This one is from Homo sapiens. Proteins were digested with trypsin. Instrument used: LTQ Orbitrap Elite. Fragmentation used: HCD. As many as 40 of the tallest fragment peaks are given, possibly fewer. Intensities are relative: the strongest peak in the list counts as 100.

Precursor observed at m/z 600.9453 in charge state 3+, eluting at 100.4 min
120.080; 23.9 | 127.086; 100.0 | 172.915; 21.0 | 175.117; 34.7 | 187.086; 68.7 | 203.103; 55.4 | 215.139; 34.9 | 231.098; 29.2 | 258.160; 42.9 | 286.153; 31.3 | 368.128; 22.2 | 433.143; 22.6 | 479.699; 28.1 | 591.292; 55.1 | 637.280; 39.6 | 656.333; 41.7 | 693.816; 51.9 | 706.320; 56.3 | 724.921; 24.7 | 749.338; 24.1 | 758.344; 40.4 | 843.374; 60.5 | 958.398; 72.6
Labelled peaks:
175.12 → y_1+ +R
591.29 → y_5+
706.32 → y_6+ +D
843.37 → y_7+ +H
958.40 → y_8+ +D
479.70 → y_8++
637.28 → y_11++ +SDI
693.82 → y_12++ +L
758.34 → y_13++ +E
286.15 → b_2+ +VW
749.34 → y_13-H2O++
258.16 → a_2+
Top hit: VWELSDIDHDGMLDR (very high, 99%)
Modifications: none
Formula: C77H117N21O27S
Theoretical neutral mass: 1799.8148 Da
Intensity explained: 55%
Cleavages seen: 8 of 14
Protein's organism: Homo sapiens
Order taken from the database: V1-W2, S5-I7, G11-D14